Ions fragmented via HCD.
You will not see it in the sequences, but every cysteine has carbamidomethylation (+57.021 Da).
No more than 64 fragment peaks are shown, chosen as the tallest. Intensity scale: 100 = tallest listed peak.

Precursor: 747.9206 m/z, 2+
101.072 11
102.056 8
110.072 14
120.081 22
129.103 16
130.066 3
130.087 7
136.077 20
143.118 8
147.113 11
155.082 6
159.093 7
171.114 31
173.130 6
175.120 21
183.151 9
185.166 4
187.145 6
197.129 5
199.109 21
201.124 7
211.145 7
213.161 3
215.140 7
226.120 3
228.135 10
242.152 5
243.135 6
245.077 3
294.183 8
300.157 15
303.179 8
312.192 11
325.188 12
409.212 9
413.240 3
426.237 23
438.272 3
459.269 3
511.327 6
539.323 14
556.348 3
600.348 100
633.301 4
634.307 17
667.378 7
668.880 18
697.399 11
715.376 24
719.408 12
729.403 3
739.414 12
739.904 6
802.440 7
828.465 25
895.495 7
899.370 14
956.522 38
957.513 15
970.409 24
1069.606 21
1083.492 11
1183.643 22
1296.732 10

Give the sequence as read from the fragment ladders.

The precursor ion at m/z 747.9206 carries charge 2+, so its neutral mass is 1493.827 Da.

y fragments, read from the C-terminus, starting with one water and one proton (19.018):
y1 175.120: +156.102 = R
y2 303.179: +128.059 = Q
y 600.348: +297.169 = a gap, left open
y 715.376: +115.028 = D
y 828.465: +113.089 = L/I
y 956.522: +128.057 = Q
y 1069.606: +113.084 = L/I
y 1183.643: +114.037 = N
y 1296.732: +113.089 = L/I
Beyond the last y ion, up to the whole peptide (MH+): 198.10 = perhaps P + T (order unknown)

b series, read from the N-terminus, starting from a proton (1.007):
b2 199.109: +198.102 = perhaps P + T (order unknown)
b3 312.192: +113.083 = L/I
b4 426.237: +114.045 = N
b5 539.323: +113.086 = L/I
b6 667.378: +128.055 = Q
b8 895.495: +228.117 = perhaps D + L/I, or E + V (order unknown)

Reading, N- to C-terminus: {198.102}LNLQLD{297.169}QR (unresolved stretches are given as masses). L stands for leucine or isoleucine, which have the same mass.

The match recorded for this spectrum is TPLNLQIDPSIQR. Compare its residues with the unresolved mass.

198.102 Da is TP, whose residues add up to 198.100.
297.169 Da is PSI, whose residues add up to 297.169.
Peptide mass: 1493.820 Da (calculated).

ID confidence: 0.99
Ions assigned: y1 at 175.120; y2 at 303.179; y5 at 600.348; y6 at 715.376; y7 at 828.465; y8 at 956.522; y9 at 1069.606; y10 at 1183.643; y11 at 1296.732; y12++ at 697.399; b2 at 199.109; b3 at 312.192; b4 at 426.237; b5 at 539.323; b6 at 667.378; b8 at 895.495; b3-H2O at 294.183; b4-NH3 at 409.212; a2 at 171.114; a5 at 511.327; precursor-NH3++ at 739.414; int SI-CO at 173.130; int PL-CO at 183.151; int SI at 201.124; int PL at 211.145; int LN at 228.135; int LQ at 242.152; int PLN at 325.188; int PLNL at 438.272; immonium Q at 101.072